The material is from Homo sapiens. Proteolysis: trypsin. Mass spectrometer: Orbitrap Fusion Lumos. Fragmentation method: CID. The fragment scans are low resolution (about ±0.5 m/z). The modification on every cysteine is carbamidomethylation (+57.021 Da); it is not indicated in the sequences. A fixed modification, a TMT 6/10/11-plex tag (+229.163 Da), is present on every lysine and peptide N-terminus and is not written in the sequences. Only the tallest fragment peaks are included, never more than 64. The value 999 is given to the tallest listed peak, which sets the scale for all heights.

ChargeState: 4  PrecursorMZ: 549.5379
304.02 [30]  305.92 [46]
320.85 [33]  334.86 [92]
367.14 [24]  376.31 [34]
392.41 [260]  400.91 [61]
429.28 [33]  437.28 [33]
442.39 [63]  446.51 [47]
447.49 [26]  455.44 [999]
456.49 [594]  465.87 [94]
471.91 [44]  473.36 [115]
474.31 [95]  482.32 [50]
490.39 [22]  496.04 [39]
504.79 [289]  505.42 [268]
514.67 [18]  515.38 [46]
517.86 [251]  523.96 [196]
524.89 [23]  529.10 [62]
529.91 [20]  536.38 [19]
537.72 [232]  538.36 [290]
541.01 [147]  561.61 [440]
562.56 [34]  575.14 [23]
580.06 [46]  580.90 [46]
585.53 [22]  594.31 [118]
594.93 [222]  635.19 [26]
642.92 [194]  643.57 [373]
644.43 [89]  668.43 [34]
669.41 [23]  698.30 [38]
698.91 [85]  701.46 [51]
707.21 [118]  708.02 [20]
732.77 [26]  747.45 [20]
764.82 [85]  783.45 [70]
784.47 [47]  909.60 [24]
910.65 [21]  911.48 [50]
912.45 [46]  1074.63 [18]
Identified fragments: y1 +K = 376.31; y2 +P = 473.36; y6 = 909.60; y7(2+) +V = 504.79; y8(2+) +L = 561.61; y9(2+) +Y = 642.92; y10(2+) +Q = 707.21; y11(2+) +D = 764.82; b1 +H = 367.14; b2 +D = 482.32; b3 +W = 668.43; b3(2+) = 334.86; b4 +D = 783.45; b4(2+) = 392.41; b5 +Q = 911.48; b6 +Y = 1074.63; b6(2+) = 537.72; b7(2+) +L = 594.31; y6(2+) or y2-H2O = 455.44
Matches:
* HDWDQYLVPSDHPK (99%)
Elemental formula: C95[13C]8H149N23[15N]2O28; Theoretical neutral mass: 2194.1213 Da; Mass error: +0.5 ppm; Explained intensity: 46%; Backbone bonds with an ion: 10 of 13; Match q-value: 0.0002; Protein match: Programmed cell death protein 7 (PDCD7, Q8N8D1); Organism: Homo sapiens; Precursor neutral mass: 2194.122 Da; Residues whose order the peaks leave open: P9-H12